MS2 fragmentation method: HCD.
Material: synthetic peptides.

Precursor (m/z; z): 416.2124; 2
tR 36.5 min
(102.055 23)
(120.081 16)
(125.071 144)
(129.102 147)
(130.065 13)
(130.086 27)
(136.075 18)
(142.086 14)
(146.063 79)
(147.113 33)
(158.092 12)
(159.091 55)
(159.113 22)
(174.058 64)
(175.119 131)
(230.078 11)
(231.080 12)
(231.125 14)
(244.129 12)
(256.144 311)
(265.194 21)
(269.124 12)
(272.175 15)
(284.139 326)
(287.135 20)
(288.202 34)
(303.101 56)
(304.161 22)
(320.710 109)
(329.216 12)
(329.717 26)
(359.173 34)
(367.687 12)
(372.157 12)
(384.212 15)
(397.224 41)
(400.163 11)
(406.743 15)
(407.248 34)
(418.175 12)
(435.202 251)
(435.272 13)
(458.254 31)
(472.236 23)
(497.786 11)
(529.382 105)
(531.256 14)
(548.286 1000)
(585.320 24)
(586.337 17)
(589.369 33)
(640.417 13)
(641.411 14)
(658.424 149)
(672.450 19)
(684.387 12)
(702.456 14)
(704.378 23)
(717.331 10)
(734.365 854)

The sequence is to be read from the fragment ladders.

The precursor ion (m/z 416.2124, charge 2+) has a neutral mass of 830.410 Da.

y fragments, read from the C-terminus, starting with one water and one proton (19.018):
y1 175.119: +156.101 = R
y2 304.161: +129.042 = E
y3 435.202: +131.041 = M
y4 548.286: +113.084 = L/I
y5 734.365: +186.079 = W
Final y -> MH+: 97.05 = P

Reading the b ions from the N-terminus, with a proton (1.007) as the start:
b2 284.139: +283.132 = a gap, perhaps P + W
b3 397.224: +113.085 = L/I
Last b ion to whole peptide (MH+, less water): 416.18 = a stretch of undetermined residues

The matching sequence is PWLMER, which has a calculated mass of 830.411 Da. The steps do not tell L from I, so the letters chosen there are not shown by the ladders.

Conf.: 0.98
Peak annotations: Imm-E at 102.055 | y1-NH3 at 158.092 | Imm-W at 159.091 | y1 at 175.119 | a2 at 256.144 | b2 at 284.139 | y2-NH3 at 287.135 | y2 at 304.161 | y5-NH3++ at 359.173 | y5++ at 367.687 | b3 at 397.224 | y3-NH3 at 418.175 | y3 at 435.202 | y4-NH3 at 531.256 | y4 at 548.286 | y5 at 734.365